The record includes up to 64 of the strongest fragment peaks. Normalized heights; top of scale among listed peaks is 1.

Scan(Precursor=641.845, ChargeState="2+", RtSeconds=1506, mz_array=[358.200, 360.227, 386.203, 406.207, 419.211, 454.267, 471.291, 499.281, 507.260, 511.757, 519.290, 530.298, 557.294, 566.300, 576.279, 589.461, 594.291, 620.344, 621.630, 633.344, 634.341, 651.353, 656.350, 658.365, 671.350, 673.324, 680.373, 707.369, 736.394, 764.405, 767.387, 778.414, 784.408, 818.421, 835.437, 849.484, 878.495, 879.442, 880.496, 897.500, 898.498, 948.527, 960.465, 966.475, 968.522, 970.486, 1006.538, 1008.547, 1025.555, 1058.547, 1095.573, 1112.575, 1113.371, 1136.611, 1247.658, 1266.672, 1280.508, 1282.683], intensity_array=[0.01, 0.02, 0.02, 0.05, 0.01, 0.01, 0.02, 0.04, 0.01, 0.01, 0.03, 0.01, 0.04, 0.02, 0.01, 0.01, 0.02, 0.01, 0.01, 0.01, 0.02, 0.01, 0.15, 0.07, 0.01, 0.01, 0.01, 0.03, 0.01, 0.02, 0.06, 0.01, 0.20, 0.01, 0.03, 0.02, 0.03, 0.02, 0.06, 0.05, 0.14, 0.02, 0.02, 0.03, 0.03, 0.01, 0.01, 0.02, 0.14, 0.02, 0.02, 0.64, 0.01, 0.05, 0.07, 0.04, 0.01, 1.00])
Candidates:
1. GISGAIQHLAGMK | 99%
Molecular formula: C55H95N17O16S | Monoisotopic mass: 1281.6863 Da | Cleavages seen: 9 of 12 | Protein: Probable electron transfer flavoprotein subunit alpha (PDIGIT_LOCUS7168, A0A9W4XJD6) | Cleavage: one end was not made by the enzyme | Order not fixed by the main ion series: G1-I2, G11-K13
Fragment assignments: 406.207 [y4], 519.290 [y5], 656.350 [y6], 784.408 [y7], 897.500 [y8], 968.522 [y9], 1025.555 [y10], 1112.575 [y11], 386.203 [b5], 499.281 [b6], 764.405 [b8], 948.527 [b10], 767.387 [y7-NH3], 1008.547 [y10-NH3], 1095.573 [y11-NH3], 471.291 [a6], 633.344 [precursor-NH3^2], 1282.683 [precursor]

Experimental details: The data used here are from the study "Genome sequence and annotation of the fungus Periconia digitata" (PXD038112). Sample from Periconia digitata. The sample: strain: Y3 (CNCM I-4278); material: mycelium. The protein sample was treated with trypsin for digestion. Instrument of acquisition: timsTOF Pro.